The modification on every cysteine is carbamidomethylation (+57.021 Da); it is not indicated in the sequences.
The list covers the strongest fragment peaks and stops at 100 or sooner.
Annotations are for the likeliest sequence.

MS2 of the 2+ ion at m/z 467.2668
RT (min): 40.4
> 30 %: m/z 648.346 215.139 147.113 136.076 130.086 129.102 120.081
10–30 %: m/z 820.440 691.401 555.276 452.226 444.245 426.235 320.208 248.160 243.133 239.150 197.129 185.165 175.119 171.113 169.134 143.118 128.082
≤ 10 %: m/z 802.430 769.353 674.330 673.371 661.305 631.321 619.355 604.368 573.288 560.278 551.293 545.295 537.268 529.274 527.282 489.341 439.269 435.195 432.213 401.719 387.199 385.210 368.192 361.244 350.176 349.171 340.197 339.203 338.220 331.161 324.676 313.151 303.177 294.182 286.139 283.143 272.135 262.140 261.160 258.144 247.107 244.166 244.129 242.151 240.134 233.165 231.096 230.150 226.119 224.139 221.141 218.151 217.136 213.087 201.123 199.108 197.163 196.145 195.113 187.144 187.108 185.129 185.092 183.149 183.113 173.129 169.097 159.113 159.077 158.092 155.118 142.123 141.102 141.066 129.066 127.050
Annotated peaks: y1-H2O 129.10; y1-NH3 130.09; y1 147.11; a2 215.14; y2-H2O 230.15; b2 243.13; y2 248.16; int. SDK-H2O 313.15; int. SDK 331.16; y3 361.24; b7-H2O^2+ 385.21; y7-H2O^2+ 401.72; int. SDKL 444.25; y4 489.34; a5 545.30; b5-H2O 555.28; b5 573.29; y5 604.37; y6 691.40; y7-H2O 802.43; y7 820.44
Ranked matches:
1. LESDKLTK | 0.99
Modifications: none
Monoisotopic mass: 932.5179 Da
Precursor error: +1.3 ppm
Cleavages seen: 7 of 7
Protein match: Oligopeptide/dipeptide ABC transporter, periplasmic peptide-binding protein, putative (TDE_0985, Q73P15)
Protein positions: 209-216
Species: Treponema denticola
Observed mass: 932.519 Da

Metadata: Origin (species): Treponema denticola ATCC 35405. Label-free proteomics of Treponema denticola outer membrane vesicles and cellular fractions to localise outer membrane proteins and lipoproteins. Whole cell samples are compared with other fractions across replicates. Recorded for this sample: strain: ATCC 35405. The protease used was trypsin. Spectra were acquired on Q Exactive.